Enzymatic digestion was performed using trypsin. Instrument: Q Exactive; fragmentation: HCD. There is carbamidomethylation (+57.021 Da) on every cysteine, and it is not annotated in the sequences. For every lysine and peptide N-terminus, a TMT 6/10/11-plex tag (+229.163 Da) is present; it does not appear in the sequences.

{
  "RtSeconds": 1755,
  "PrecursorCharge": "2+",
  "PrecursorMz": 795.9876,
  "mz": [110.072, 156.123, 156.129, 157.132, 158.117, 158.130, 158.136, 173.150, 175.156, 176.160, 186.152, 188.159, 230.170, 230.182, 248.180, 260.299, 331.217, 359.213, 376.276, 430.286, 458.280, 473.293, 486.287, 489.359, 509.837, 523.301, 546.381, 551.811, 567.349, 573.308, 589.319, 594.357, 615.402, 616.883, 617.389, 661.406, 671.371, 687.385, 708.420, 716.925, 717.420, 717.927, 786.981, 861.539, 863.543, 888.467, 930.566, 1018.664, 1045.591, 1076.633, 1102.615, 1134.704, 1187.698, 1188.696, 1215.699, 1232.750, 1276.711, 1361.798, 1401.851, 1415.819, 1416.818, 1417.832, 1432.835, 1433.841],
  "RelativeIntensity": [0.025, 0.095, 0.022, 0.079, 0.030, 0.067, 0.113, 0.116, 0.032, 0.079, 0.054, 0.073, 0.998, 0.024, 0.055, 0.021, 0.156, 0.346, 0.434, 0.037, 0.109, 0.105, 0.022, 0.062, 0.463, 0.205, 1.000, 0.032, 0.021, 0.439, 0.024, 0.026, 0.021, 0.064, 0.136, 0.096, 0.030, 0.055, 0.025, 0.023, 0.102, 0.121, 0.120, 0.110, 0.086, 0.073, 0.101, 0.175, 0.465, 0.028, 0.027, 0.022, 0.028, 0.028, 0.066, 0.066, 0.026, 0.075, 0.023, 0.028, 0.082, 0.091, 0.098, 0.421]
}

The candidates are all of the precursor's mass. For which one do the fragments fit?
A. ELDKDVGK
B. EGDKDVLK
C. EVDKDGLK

C; EVDKDGLK.

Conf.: firm
Peaks accounted for: 230.170 whole tag; 331.217 a(1); 359.213 b(1); 376.276 y(1); 430.286 a(2); 458.280 b(2); 473.293 DK internal; 489.359 y(2); 509.837 y(5)(2+); 523.301 b(5)(2+); 546.381 y(3); 551.811 b(6)(2+); 567.349 y(6)(2+); 573.308 b(3); 616.883 y(7)(2+); 661.406 y(4); 687.385 VDKD internal; 786.981 parent-H2O(2+); 930.566 b(4); 1018.664 y(5); 1045.591 b(5); 1102.615 b(6); 1187.698 a(7); 1188.696 a(7) isotope; 1215.699 b(7); 1232.750 y(7)